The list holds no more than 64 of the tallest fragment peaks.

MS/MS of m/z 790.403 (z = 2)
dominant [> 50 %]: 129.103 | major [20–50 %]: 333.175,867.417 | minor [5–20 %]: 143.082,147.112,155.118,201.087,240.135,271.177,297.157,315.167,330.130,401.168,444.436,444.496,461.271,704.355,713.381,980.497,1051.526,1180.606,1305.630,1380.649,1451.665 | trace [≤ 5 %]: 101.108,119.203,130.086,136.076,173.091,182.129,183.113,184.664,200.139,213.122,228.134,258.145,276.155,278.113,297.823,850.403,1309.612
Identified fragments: y1 +K 147.11, y2 +E 276.16, y3 +G 333.18, y4 +K 461.27, y6 +NE 704.36, y7 +Y 867.42, y8 +L 980.50, y9 +A 1051.53, y11 +EE 1309.61, y12 +A 1380.65, b2 +KA 200.14, b3 +A 271.18, b7 713.38, y1-H2O 129.10, y1-NH3 130.09, y2-H2O 258.15, y3-H2O 315.17, y7-NH3 850.40, b2-H2O 182.13, b2-NH3 183.11, a1 101.11, int. AA 143.08, int. AE-CO 173.09, int. AE 201.09, int. YN 278.11, int. AEE 330.13, int. AAEE 401.17, Y immonium 136.08
Leading candidate: KAAEEALYNEKGEK
Estimated probability: 99%
Competing matches: none found
Mods: none | Calculated mass: 1578.7890 Da | Intensity explained: 82% | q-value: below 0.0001 | Measured neutral mass: 1578.791 Da | Order taken from the database: K1-A2, N9-E10

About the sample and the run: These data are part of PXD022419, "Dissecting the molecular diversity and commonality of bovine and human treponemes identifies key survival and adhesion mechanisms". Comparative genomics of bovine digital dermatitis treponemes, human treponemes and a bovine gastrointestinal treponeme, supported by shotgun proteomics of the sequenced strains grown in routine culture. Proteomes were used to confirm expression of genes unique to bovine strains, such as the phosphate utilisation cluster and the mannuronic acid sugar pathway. Sample details: material: cell pellet. The peptides result from digestion with trypsin. The instrument was Q Exactive.